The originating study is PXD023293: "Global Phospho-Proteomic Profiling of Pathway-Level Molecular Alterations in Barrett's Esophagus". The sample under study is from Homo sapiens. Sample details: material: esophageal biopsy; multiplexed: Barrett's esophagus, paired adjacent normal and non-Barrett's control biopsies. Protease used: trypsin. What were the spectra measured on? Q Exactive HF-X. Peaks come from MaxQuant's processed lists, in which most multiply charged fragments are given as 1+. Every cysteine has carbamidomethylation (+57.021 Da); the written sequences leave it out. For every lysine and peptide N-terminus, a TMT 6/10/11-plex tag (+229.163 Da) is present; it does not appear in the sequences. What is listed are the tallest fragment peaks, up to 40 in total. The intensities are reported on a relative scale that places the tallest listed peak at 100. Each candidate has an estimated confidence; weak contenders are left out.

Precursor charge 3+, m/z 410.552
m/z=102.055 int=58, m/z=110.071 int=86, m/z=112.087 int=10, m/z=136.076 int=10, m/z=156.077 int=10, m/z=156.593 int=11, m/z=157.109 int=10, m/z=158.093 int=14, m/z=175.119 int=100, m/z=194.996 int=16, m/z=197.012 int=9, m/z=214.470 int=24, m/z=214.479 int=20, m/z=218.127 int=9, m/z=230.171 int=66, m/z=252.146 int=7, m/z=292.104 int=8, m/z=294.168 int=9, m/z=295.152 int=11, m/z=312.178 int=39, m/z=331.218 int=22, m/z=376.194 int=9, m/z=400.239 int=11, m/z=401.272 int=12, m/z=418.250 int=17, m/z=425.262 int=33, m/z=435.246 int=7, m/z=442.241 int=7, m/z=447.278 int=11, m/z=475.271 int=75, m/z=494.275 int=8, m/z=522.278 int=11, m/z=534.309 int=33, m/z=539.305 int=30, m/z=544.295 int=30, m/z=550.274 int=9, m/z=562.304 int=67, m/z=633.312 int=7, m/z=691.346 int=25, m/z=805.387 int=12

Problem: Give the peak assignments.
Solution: 175.119 y1 +R, 312.178 y2 +H, 156.593 y2 2+, 425.262 y3 +L, 539.305 y4 +N, 331.218 b1 +T, 418.250 b2 +S, 475.271 b3 +G, 562.304 b4 +S, 691.346 b5 +E, 805.387 b6 +N, 157.109 y1-H2O, 158.093 y1-NH3, 294.168 y2-H2O, 295.152 y2-NH3, 522.278 y4-NH3, 400.239 b2-H2O, 544.295 b4-H2O, 447.278 a3, 534.309 a4, 102.055 immonium E, 110.071 immonium H, 112.087 immonium R-NH3, 230.171 intact tag

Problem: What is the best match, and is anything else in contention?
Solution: TSGSENLHR (0.99)

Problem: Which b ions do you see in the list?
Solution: b1, b2, b3, b4, b5 and b6.

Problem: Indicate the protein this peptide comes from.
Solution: 2-oxoglutarate and iron-dependent oxygenase domain-containing protein 3 (OGFOD3, Q6PK18), residues 281 to 289.

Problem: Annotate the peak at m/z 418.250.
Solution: The signal at m/z 418.250 corresponds to b2, namely the first 2 residues (TS), charge 1+.